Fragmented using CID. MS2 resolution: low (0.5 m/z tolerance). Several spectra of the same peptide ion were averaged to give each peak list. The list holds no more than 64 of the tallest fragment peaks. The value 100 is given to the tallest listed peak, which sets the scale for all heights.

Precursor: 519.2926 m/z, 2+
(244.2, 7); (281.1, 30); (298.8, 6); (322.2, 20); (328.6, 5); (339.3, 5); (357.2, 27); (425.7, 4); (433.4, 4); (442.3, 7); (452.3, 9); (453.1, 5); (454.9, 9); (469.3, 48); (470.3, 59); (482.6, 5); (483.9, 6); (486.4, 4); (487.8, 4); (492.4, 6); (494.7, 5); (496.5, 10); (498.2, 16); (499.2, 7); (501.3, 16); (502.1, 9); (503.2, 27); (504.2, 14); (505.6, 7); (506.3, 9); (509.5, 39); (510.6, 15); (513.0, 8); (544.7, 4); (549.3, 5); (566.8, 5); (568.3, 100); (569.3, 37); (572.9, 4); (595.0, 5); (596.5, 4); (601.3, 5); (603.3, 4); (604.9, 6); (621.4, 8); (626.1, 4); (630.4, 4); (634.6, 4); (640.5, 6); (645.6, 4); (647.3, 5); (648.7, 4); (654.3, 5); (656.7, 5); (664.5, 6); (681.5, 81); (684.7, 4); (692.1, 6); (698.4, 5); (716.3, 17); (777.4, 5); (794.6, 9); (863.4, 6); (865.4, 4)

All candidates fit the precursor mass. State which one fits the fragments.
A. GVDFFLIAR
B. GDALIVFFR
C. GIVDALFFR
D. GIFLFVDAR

GDALIVFFR, choice B. Matched b and y ions: 1 for A, 12 for B, 5 for C and 1 for D.

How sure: 0.99
Explained peaks: 322.2 is y2, 469.3 is y3, 568.3 is y4, 681.5 is y5, 794.6 is y6, 244.2 is b3, 357.2 is b4, 470.3 is b5, 716.3 is b7, 863.4 is b8, 664.5 is y5-NH3, 698.4 is b7-H2O, 452.3 is b5-H2O or y3-NH3